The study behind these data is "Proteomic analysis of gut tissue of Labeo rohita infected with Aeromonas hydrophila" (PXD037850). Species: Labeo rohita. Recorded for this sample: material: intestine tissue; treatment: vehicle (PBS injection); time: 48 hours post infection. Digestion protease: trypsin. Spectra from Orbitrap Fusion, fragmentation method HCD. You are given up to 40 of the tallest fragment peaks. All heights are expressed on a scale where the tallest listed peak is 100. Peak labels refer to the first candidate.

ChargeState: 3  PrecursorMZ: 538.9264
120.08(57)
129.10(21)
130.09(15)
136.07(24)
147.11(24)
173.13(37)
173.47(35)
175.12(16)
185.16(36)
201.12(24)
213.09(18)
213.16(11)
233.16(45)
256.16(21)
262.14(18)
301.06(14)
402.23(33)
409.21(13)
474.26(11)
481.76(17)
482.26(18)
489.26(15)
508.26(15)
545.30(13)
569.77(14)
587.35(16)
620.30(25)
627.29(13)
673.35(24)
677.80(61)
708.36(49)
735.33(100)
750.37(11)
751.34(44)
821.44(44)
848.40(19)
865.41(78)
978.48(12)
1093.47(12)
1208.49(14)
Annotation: 147.11: y1 +K, 262.14: y2 +D, 409.21: y3 +F, 569.77: y9^2, 627.29: y10^2 +D, 677.80: y11^2 +T, 751.34: y12^2 +F, 129.10: y1-H2O, 130.09: y1-NH3, 233.16: a2, 120.08: imm F
Top candidate: IFTDEETRDVFDK (almost certain)
Mods: none | Formula: C71H107N17O26 | Mass error: +0.0 ppm | Intensity explained: 30% | Measured neutral mass: 1613.757 Da